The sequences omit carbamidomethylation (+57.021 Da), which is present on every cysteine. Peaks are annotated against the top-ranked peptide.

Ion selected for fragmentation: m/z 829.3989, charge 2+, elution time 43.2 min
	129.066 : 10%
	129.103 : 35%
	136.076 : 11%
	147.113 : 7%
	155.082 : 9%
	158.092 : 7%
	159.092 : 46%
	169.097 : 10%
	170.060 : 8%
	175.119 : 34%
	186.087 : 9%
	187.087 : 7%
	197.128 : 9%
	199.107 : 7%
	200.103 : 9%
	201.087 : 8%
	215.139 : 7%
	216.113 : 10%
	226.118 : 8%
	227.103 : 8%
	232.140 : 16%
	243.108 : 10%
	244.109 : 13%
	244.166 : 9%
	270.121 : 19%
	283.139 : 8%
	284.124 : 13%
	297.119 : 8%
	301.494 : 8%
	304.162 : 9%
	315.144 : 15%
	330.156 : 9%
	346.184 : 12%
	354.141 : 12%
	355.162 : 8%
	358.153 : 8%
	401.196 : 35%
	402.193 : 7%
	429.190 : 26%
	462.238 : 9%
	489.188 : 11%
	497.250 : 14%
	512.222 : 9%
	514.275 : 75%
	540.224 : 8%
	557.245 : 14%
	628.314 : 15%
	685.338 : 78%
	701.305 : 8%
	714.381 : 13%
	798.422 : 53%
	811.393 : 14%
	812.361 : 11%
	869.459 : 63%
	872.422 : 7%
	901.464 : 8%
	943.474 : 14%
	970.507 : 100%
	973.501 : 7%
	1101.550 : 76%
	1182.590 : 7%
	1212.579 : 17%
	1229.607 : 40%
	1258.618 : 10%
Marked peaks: 175.119: y1 +R, 232.140: y2 +G, 346.184: y3 +N, 514.275: y5 +PA, 628.314: y6 +N, 685.338: y7 +G, 798.422: y8 +L, 869.459: y9 +A, 970.507: y10 +T, 1101.550: y11 +M, 1229.607: y12 +Q, 129.066: b2 +AG, 186.087: b3 +G, 243.108: b4 +G, 429.190: b5 +W, 557.245: b6 +Q, 497.250: y5-17, 1212.579: y12-17, 540.224: b6-17, 158.092: a3, 401.196: a5, 169.097: int PA, 216.113: int GW-28, 244.109: int GW, 283.139: int NPA, 315.144: int WQ, 358.153: int GGGW, 159.092: immonium W
Best hit: AGGGWQMTALGNPANGR [confident]
Modifications: none
Theoretical neutral mass: 1656.7791 Da
Intensity explained: 69%
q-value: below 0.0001
Protein's organism: Streptomyces peucetius
Observed mass: 1656.783 Da
Residues the ladder does not order: A1-G2, P13-A14

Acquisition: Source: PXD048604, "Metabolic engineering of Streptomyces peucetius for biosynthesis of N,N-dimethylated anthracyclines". The sample was prepared from Streptomyces peucetius subsp. caesius. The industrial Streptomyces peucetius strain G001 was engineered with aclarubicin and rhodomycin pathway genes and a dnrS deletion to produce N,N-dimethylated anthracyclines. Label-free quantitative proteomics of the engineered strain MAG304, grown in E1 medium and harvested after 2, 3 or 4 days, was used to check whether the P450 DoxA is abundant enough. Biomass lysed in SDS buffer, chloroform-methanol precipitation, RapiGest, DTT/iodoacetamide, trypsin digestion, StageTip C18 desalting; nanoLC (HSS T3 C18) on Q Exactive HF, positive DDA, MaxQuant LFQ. The proteins underwent trypsin digestion. The instrument was Q Exactive HF, and the fragmentation method was HCD.